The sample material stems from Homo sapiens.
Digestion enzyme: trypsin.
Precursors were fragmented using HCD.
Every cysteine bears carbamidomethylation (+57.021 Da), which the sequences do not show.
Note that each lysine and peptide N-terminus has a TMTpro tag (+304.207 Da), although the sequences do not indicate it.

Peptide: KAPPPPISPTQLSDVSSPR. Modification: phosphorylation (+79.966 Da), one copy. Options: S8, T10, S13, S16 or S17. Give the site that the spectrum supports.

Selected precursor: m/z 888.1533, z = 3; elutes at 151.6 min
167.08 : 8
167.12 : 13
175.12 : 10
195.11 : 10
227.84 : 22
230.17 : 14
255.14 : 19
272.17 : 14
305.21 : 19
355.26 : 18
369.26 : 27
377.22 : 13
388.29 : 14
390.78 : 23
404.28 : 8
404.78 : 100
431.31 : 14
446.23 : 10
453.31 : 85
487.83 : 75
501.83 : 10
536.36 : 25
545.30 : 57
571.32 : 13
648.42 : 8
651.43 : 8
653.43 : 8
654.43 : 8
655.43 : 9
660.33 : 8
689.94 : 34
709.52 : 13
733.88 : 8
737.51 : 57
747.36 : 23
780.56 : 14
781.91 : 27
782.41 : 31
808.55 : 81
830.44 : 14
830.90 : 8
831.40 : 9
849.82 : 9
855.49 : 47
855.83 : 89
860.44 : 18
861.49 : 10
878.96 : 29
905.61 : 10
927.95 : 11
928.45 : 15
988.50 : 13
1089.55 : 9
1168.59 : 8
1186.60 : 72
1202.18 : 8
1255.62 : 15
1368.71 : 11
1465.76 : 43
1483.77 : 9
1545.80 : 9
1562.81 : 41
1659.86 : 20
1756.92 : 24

The modified site is S8, giving KAPPPPIS(+79.97)PTQLSDVSSPR. The observation of y10 at 1089.55 and y11 at 1186.60 is consistent with S8 and inconsistent with T10. S8 fits y7 at 747.36, y8 at 860.44 and y11 at 1186.60; the alternative, S13, fails to. A modification at S8 accounts for y5 at 545.30, y7 at 747.36 and y11 at 1186.60, whereas one at S16 does not.

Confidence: 99%
Fragment ions:
y1 175.12
y2 272.17
y4 446.23
y5 545.30
y6 660.33
y7 747.36
y8 860.44
y9 988.50
y10 1089.55
y11 1186.60
y15++ 830.90
y17++ 927.95
b1 737.51
b1++ 369.26
b2 808.55
b2++ 404.78
b3 905.61
b3++ 453.31
b4++ 501.83
b7++ 655.43
y2-NH3 255.14
y11-H2O 1168.59
y12-H3PO4 1255.62
y13-H3PO4 1368.71
y14-H3PO4 1465.76
y15-H3PO4 1562.81
y15-H3PO4++ 781.91
y16-H3PO4 1659.86
y16-H3PO4++ 830.44
y17-H3PO4 1756.92
y17-H3PO4++ 878.96
b8-H3PO4++ 689.94
a1 709.52
a2 780.56
prec-H3PO4+++ 855.49
int. PP-CO 167.12
int. PP 195.11
intact tag 305.21
y15-H3PO4++ 13C 782.41
y15++ 13C 831.40
prec-H3PO4+++ 13C 855.83
y17++ 13C 928.45